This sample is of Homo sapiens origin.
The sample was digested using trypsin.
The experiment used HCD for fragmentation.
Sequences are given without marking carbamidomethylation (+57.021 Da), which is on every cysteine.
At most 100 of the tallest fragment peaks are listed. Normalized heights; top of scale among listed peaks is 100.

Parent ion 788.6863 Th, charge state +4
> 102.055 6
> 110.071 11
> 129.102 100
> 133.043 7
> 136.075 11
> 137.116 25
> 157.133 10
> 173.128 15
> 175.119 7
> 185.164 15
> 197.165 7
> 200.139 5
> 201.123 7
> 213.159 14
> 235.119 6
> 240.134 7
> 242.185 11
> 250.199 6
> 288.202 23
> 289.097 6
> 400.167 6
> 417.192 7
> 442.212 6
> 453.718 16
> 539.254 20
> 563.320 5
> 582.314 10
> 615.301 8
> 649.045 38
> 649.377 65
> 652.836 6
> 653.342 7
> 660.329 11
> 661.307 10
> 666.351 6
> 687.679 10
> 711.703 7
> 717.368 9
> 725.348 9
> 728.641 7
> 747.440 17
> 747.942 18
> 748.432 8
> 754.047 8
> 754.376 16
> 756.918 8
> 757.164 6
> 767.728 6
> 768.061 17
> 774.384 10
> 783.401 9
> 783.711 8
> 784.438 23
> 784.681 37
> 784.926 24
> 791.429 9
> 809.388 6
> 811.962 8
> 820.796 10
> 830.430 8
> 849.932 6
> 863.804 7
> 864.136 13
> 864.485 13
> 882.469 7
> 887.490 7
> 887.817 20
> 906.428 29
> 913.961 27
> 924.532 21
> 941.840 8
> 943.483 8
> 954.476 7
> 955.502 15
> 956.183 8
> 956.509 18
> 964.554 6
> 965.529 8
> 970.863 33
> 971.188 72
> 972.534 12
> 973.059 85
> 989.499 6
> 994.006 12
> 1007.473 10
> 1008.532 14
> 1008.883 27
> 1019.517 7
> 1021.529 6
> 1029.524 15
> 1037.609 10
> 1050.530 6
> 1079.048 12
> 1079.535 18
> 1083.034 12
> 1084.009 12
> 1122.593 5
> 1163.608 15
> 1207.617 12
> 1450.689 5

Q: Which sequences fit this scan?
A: KLSYAEVCQKPPKEPSSVLVQPLRELR
Conf.: near certain

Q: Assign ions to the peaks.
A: y1 at 175.119, y2 at 288.202, y13++ at 747.440, y14++ at 811.962, y16++ at 924.532, y17++ at 973.059, y17+++ at 649.045, y21+++ at 820.796, y22+++ at 863.804, y23+++ at 887.490, y24+++ at 941.840, y25+++ at 970.863, y26+++ at 1008.532, b2 at 242.185, b5 at 563.320, b7 at 791.429, b9 at 1079.535, b10 at 1207.617, b11++ at 652.836, b25+++ at 955.502, y17-NH3++ at 964.554, p-NH3++++ at 784.438, int(CQK) at 417.192, E immonium at 102.055, C(cam) immonium at 133.043, Y immonium at 136.075, y17+++ isotope at 649.377, b11++ isotope at 653.342, y13++ isotope at 747.942, y22+++ isotope at 864.136, y23+++ isotope at 887.817

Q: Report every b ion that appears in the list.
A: b2, b5, b7, b9, b10, b11 and b25.

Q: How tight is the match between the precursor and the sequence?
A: The computed m/z is 788.6879; the error is therefore -2.0 ppm.

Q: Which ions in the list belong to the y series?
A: y1, y2, y13, y14, y16, y17, y21, y22, y23, y24, y25 and y26.

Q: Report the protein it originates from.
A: La-related protein 4 (LARP4, Q71RC2), residues 616 to 642.